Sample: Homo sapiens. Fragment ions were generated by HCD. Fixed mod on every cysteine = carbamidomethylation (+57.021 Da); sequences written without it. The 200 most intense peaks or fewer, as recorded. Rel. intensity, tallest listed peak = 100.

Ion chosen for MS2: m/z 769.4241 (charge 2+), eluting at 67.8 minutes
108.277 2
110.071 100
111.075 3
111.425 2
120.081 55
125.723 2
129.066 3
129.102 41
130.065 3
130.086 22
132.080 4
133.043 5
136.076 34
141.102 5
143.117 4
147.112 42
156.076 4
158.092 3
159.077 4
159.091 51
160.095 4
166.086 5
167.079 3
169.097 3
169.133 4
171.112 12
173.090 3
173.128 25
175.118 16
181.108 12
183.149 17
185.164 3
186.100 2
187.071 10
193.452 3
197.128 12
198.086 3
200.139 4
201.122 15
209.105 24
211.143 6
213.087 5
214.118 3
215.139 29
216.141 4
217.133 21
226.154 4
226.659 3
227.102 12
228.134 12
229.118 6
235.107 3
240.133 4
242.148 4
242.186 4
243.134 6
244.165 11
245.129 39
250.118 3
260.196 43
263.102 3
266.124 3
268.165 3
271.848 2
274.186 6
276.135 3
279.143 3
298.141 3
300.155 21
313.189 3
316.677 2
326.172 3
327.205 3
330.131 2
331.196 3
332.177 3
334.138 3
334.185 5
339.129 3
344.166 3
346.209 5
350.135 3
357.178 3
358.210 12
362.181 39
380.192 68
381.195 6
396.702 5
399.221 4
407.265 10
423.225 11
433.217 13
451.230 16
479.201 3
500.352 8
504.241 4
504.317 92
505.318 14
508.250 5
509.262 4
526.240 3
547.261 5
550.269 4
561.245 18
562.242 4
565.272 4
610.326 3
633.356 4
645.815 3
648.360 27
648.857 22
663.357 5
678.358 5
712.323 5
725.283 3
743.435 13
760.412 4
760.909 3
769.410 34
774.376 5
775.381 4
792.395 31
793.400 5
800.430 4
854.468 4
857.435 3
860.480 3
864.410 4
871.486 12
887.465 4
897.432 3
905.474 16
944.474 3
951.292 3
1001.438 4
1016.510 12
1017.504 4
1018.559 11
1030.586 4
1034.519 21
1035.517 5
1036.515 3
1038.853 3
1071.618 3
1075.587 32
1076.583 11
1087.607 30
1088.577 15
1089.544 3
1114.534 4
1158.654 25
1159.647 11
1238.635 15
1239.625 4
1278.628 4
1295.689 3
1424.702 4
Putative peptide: EIHAGGLNLEPFLK (99%)
Modified residues: none
Theoretical neutral mass: 1536.8300 Da
Error: +2.4 ppm
Cleavages seen: 12 of 13
Source protein: Monocyte differentiation antigen CD14 (CD14, P08571)
Location: 58-71
Species: Homo sapiens
Peak assignments: 147.11 is y1 | 260.20 is y2 | 407.27 is y3 | 504.32 is y4 | 633.36 is y5 | 860.48 is y7 | 1030.59 is y9 | 1087.61 is y10 | 1158.65 is y11 | 1295.69 is y12 | 648.36 is y12++ | 243.13 is b2 | 380.19 is b3 | 451.23 is b4 | 508.25 is b5 | 565.27 is b6 | 678.36 is b7 | 792.40 is b8 | 396.70 is b8++ | 905.47 is b9 | 1034.52 is b10 | 1278.63 is b12 | 129.10 is y1-H2O | 130.09 is y1-NH3 | 242.19 is y2-H2O | 362.18 is b3-H2O | 433.22 is b4-H2O | 547.26 is b6-H2O | 774.38 is b8-H2O | 887.47 is b9-H2O | 1016.51 is b10-H2O | 509.26 is b10-NH3++ | 1114.53 is b11-NH3 | 215.14 is a2 | 760.41 is precursor-H2O++ | 129.07 is AG internal | 143.12 is GL-CO internal | 171.11 is GL internal | 181.11 is HA-CO internal | 200.14 is LN-CO internal | 209.11 is HA internal | 217.13 is PF-CO internal | 227.10 is EP internal | 228.13 is LN internal | 245.13 is PF internal | 266.12 is HAG internal | 357.18 is NLE internal | 358.21 is PFL internal | 110.07 is Imm-H | 120.08 is Imm-F | 111.08 is Imm-H iso1 | 216.14 is a2 iso1 | 381.20 is b3 iso1 | 505.32 is y4 iso1 | 648.86 is y12++ iso1 | 760.91 is precursor-H2O++ iso1 | 775.38 is b8-H2O iso1 | 793.40 is b8 iso1 | 1035.52 is b10 iso1 | 1036.52 is b10 iso2